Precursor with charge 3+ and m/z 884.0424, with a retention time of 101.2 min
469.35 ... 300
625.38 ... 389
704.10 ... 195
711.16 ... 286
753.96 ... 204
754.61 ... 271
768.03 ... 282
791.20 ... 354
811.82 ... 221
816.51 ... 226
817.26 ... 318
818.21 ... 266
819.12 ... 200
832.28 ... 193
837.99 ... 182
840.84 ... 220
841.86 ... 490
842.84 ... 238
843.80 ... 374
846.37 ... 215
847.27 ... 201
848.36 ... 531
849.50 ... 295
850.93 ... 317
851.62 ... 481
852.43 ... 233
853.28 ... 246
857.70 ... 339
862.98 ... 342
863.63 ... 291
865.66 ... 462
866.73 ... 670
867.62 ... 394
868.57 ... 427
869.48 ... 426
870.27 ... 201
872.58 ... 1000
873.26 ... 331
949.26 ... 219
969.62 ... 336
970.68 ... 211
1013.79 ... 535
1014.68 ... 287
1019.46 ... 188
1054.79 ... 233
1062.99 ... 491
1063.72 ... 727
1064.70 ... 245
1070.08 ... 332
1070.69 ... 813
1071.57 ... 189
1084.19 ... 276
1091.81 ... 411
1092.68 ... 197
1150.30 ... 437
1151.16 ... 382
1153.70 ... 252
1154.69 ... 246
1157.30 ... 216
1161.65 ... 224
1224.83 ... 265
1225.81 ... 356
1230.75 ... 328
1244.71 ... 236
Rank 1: FGFC(+71.04)PM(+15.99)AAHEEIC(+57.02)TTNEGVMYR
Conf.: moderate
Runners-up: FGFC(+71.04)P(+15.99)MAAHEEIC(+57.02)TTNEGVMYR (very weak)
Positional isomers that this scan does not fully resolve.
Protein: Fibronectin (FN1, P02751)
Residues: 458-479
Protein's organism: Homo sapiens
Neutral mass: 2649.105 Da
Fragment ions, taking the likeliest candidate:
  469.35 y3
  625.38 y5
  711.16 b12++
  754.61 y6
  791.20 b13++
  868.57 y7
  949.26 b16++
  969.62 y8
  970.68 y8 iso1
  1013.79 b17++
  1062.99 y18++
  1070.69 y9
  1071.57 y9 iso1
  1091.81 b19++
  1150.30 y19++
  1157.30 b20++
  1230.75 y10

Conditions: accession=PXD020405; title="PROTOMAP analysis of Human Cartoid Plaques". The sample analysed here came from Homo sapiens. Recorded for this sample: material: carotid atherosclerotic plaque tissue; clinical group: carotid atherosclerosis; method: SDS-PAGE in-gel tryptic digest, label-free LC-MS/MS; fraction: gel band 4. Digest: trypsin. The fragments were produced by CID. The fragment scans are low resolution (about ±0.5 m/z).